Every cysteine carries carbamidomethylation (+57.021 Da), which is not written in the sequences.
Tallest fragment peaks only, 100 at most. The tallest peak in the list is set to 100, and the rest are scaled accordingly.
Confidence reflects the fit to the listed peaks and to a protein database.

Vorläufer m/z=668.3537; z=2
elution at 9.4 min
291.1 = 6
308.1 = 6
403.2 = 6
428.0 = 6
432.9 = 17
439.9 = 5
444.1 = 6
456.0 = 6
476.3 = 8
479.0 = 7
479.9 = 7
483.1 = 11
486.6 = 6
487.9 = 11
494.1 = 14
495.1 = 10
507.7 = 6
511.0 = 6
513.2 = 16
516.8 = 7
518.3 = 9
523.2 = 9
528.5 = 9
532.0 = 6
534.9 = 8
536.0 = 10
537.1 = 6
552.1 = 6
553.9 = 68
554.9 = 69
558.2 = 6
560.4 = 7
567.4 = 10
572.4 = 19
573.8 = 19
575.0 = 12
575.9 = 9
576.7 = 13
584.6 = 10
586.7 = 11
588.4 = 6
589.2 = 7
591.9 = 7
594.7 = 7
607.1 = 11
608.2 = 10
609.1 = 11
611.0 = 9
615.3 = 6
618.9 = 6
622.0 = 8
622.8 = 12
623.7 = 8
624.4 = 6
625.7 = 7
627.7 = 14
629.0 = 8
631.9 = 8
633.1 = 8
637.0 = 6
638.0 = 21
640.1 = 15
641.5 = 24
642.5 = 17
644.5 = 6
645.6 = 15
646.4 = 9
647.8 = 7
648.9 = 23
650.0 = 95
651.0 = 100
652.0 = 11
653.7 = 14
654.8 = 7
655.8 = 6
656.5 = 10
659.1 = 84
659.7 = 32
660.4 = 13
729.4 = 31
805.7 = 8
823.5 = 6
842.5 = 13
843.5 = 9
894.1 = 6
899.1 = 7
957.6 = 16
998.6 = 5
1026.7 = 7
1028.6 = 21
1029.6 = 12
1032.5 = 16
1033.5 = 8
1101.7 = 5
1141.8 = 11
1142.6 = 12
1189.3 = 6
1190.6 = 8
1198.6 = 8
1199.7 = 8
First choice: HGLADLSEPQLR
Match probability: 0.99
Chemical formula: C57H94N18O19 | Theoretical neutral mass: 1334.6943 Da | Precursor error: -1.1 ppm | Backbone bonds with an ion: 7 of 11 | Stretches of unproven order: S7-E8, P9-R12
Annotated peaks: 308.1 b(3) | 476.3 b(5)-H2O | 494.1 b(5) | 513.2 y(4) | 624.4 y(5)-H2O | 659.1 parent-H2O²⁺ | 729.4 y(6) | 823.5 b(8) | 842.5 y(7) | 843.5 y(7) iso1 | 957.6 y(8) | 1028.6 y(9) | 1029.6 y(9) iso1 | 1141.8 y(10) | 1198.6 y(11)

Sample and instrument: The sample material stems from Mus musculus. Enzyme used for proteolysis: trypsin. Expect fragment mass errors of up to 0.5 m/z.